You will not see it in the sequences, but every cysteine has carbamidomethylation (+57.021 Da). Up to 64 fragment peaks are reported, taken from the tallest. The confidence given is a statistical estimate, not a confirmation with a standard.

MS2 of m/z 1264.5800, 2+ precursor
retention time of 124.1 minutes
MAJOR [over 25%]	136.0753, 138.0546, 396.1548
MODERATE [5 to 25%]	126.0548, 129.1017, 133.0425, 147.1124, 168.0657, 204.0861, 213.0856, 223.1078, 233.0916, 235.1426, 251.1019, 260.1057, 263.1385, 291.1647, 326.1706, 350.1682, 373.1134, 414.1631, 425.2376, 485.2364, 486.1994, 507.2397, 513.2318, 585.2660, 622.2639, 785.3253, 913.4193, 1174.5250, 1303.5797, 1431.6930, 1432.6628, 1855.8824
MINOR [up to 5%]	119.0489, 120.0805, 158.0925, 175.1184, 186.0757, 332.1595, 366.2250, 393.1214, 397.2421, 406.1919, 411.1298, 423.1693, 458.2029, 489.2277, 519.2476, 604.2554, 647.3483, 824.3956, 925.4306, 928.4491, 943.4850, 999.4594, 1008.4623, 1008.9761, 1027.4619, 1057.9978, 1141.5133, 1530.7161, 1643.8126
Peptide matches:
* YSYVCPDLVKEFNKYDTDGSK (90%)
Modified residues: only the fixed ones
Formula: C113H166N26O38S
Mass error: -4.8 ppm
Share of listed intensity explained: 80%
Neutral mass: 2527.145 Da
Order not shown by the fragments: Y1-S2, P6-D7, V9-K10, G19-S20
Explained peaks:
- immonium F, 120.0805
- y1-H2O, 129.1017
- immonium C(cam), 133.0425
- immonium Y, 136.0753
- y1, 147.1124
- int PD, 213.0856
- a2, 223.1078
- b2-H2O, 233.0916
- int YV-CO, 235.1426
- b2, 251.1019
- int VC, 260.1057
- int YV, 263.1385
- y3, 291.1647
- int PDL, 326.1706
- int SYV-H2O, 332.1595
- int SYV, 350.1682
- int CPD, 373.1134
- b3-H2O, 396.1548
- y4, 406.1919
- b3, 414.1631
- int YVC, 423.1693
- int PDLV, 425.2376
- a4, 485.2364
- int CPDL, 486.1994
- y5-H2O, 489.2277
- y5, 507.2397
- b4, 513.2318
- y6-H2O, 604.2554
- y6, 622.2639
- y7, 785.3253
- y8, 913.4193
- y16++, 928.4491
- y17-H2O++, 999.4594
- y17++, 1008.4623
- y9, 1027.4619
- y18++, 1057.9978
- y10, 1174.5250
- y11, 1303.5797
- y13, 1530.7161
- y14, 1643.8126
- y16, 1855.8824

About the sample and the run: Taxonomy: Homo sapiens. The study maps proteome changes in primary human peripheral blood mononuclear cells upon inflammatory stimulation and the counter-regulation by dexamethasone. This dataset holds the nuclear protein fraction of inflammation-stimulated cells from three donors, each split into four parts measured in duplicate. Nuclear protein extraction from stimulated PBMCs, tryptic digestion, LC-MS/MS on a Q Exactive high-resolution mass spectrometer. Protease for the digest: trypsin. The technique used to fragment the peptides was HCD.